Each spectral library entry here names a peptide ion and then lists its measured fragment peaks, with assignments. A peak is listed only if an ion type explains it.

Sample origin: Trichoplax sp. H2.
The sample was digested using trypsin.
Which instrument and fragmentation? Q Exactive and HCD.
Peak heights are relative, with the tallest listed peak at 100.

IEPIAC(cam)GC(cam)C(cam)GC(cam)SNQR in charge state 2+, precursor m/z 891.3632
175.118	24	y1
183.149	100	internal PI-CO
211.144	59	internal PI
215.138	28	a2
243.134	33	b2
282.181	56	internal PIA
340.185	13	b3
504.251	8	y4
524.310	6	b5
665.228	10	y11++
721.299	9	y6
770.293	73	y13++
770.796	97	y13++ iso1
881.329	11	y7
1098.382	43	y9
1258.416	22	y10
1329.459	51	y11
1539.583	12	y13
How sure: 0.99

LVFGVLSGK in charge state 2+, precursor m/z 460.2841
72.081	34	imm V
84.081	11	imm K-NH3
86.097	100	imm L/I
120.081	22	imm F
129.102	16	y1-H2O
130.086	8	y1-NH3
147.112	11	y1
173.128	4	internal LS-CO
183.113	2	internal LS-H2O
185.165	43	a2
201.123	26	internal LS
204.133	2	y2
205.097	1	internal FG
213.159	10	b2
219.149	2	internal VF-CO
247.143	2	internal VF
291.164	9	y3
304.165	2	internal VFG
404.249	5	y4
417.252	1	b4
560.337	1	y6
707.411	10	y7
How sure: 0.99

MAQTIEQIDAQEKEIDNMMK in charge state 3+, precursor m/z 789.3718
175.090	56	a2
203.085	23	b2
262.119	100	y4++
414.179	30	b4-H2O
523.238	24	y4
638.266	21	y5
726.322	57	y12++
846.908	25	y14++
880.397	29	y7
902.421	53	y15-H2O++
911.430	74	y15++
967.965	24	y16++
1008.491	23	y8
1018.496	31	y17++
How sure: 0.99